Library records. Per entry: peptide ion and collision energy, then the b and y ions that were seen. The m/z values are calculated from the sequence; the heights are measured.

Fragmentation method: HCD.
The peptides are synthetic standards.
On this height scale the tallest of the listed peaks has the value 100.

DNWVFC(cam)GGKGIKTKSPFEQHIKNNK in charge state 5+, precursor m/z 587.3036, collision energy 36
[
147.113 | 100% <y1>
230.077 | 35% <b2>
261.156 | 31% <y2>
375.199 | 17% <y3>
377.222 | 7% <y6++>
416.156 | 9% <b3>
418.891 | 4% <y10+++>
441.251 | 7% <y7++>
503.294 | 26% <y4>
524.283 | 4% <y13+++>
579.307 | 14% <y9++>
616.378 | 17% <y5>
623.683 | 6% <y16+++>
627.833 | 32% <y10++>
671.349 | 28% <y11++>
704.396 | 35% <y19+++>
757.739 | 33% <y20+++>
806.762 | 21% <y21+++>
853.437 | 6% <b22+++>
881.495 | 7% <y7>
]

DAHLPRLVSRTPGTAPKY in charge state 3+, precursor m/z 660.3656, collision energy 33
[
182.081 | 20% <y1>
187.071 | 1% <b2>
310.176 | 13% <y2>
324.130 | 22% <b3>
345.688 | 1% <b6++>
402.230 | 1% <b7++>
407.229 | 20% <y3>
437.214 | 7% <b4>
451.764 | 1% <b8++>
478.266 | 2% <y4>
495.280 | 2% <b9++>
573.331 | 5% <b10++>
623.854 | 3% <b11++>
645.364 | 3% <y12++>
672.381 | 2% <b12++>
700.891 | 2% <b13++>
733.388 | 2% <y7>
751.415 | 32% <b14++>
771.941 | 4% <y14++>
786.934 | 100% <b15++>
828.483 | 4% <y15++>
835.460 | 4% <b16++>
899.508 | 13% <b17++>
]

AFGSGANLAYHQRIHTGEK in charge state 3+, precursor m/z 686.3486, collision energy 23
[
147.113 | 1% <y1>
219.113 | 15% <b2>
276.134 | 4% <b3>
670.347 | 4% <y11++>
718.352 | 6% <b8>
726.889 | 2% <y12++>
783.910 | 6% <y13++>
789.389 | 3% <b9>
819.429 | 4% <y14++>
847.940 | 18% <y15++>
891.445 | 14% <b17++>
891.456 | 14% <y16++>
919.966 | 100% <y17++>
955.966 | 3% <b18++>
993.501 | 2% <y18++>
]

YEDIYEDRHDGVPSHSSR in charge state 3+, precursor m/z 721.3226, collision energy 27
[
175.119 | 2% <y1>
293.113 | 34% <b2>
335.667 | 39% <y6++>
408.140 | 40% <b3>
413.712 | 8% <y8++>
471.225 | 2% <y9++>
486.242 | 2% <y4>
521.224 | 11% <b4>
539.755 | 3% <y10++>
573.274 | 2% <y5>
611.262 | 2% <b9++>
617.805 | 14% <y11++>
668.776 | 16% <b10++>
670.327 | 100% <y6>
675.319 | 16% <y12++>
697.286 | 21% <b11++>
739.840 | 29% <y13++>
746.821 | 73% <b12++>
821.372 | 91% <y14++>
826.417 | 19% <y8>
877.914 | 23% <y15++>
935.427 | 99% <y16++>
941.444 | 7% <y9>
999.949 | 18% <y17++>
1492.634 | 3% <b12>
]

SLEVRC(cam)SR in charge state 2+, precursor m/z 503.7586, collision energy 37
[
175.119 | 22% <y1>
201.123 | 55% <b2>
262.151 | 8% <y2>
289.645 | 3% <y4++>
330.166 | 20% <b3>
339.179 | 100% <y5++>
403.701 | 6% <y6++>
422.182 | 23% <y3>
460.243 | 4% <y7++>
585.336 | 4% <b5>
745.366 | 2% <b6>
806.394 | 4% <y6>
832.398 | 6% <b7>
]

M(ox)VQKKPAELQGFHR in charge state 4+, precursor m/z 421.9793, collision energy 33
[
156.593 | 13% <y2++>
175.119 | 59% <y1>
230.127 | 7% <y3++>
247.111 | 7% <b2>
258.638 | 5% <y4++>
312.178 | 51% <y2>
316.183 | 2% <b5++>
322.667 | 2% <y5++>
352.186 | 9% <y9+++>
375.170 | 7% <b3>
379.209 | 18% <y6++>
400.228 | 2% <b7++>
459.246 | 18% <y3>
464.750 | 4% <b8++>
479.249 | 6% <y8++>
480.269 | 2% <y12+++>
516.268 | 100% <y4>
521.292 | 4% <b9++>
527.775 | 12% <y9++>
591.823 | 4% <y10++>
631.360 | 3% <b5>
644.326 | 34% <y5>
757.410 | 15% <y6>
886.453 | 10% <y7>
957.490 | 12% <y8>
1054.543 | 4% <y9>
]